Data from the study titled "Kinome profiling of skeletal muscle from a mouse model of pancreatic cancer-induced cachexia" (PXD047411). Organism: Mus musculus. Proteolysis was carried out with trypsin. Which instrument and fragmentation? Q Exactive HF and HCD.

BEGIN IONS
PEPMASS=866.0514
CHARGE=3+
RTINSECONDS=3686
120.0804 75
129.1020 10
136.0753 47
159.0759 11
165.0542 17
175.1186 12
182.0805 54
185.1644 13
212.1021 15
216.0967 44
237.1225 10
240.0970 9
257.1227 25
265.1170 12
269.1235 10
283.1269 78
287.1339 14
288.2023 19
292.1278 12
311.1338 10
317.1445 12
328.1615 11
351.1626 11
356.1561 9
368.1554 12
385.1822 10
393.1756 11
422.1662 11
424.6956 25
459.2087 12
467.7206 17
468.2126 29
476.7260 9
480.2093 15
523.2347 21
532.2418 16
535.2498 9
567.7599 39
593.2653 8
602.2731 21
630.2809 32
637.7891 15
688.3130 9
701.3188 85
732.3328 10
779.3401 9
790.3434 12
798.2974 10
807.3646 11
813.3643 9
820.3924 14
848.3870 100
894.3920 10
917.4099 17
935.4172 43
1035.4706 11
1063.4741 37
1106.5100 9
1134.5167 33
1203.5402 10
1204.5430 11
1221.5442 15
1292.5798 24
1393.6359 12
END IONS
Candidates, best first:
#1 RQESEAFSQASATSYQQQASQTY - 99%
Modified residues: none
Formula: C108H162N32O43
Error: -5.8 ppm
Share of listed intensity explained: 79%
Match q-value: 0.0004
Precursor neutral mass: 2595.132 Da
Residues whose order the peaks leave open: R1-E5, S14-Q21
Peak assignments: 848.39 is b7+; 701.32 is b6+; 283.13 is y2+; 120.08 is F immonium; 182.08 is y1+; 136.08 is Y immonium; 216.10 is internal SQ; 935.42 is b8+; 567.76 is b10++; 1063.47 is b9+; 1134.52 is b10+; 630.28 is b5+; 468.21 is b8++; 424.70 is b7++; 257.12 is internal QQ; 1292.58 is b12+; 523.23 is b9-H2O++; 602.27 is b11-H2O++; 917.41 is b8-H2O+; 532.24 is b9++; 1221.54 is b11+; 480.21 is y4-H2O+; 637.79 is b12-H2O++; 820.39 is a7+; 287.13 is internal SQA; 459.21 is b8-H2O++; 1393.64 is b13+; 292.13 is internal YQ; 317.14 is internal SQT; 265.12 is y2-H2O+; 393.18 is y3-H2O+; 159.08 is internal AS; 328.16 is internal QQA; 807.36 is y7-H2O+; 351.16 is b6++; 385.18 is internal QQQ; 269.12 is internal SQA-H2O; 688.31 is b13-H2O++; 813.36 is b15-H2O++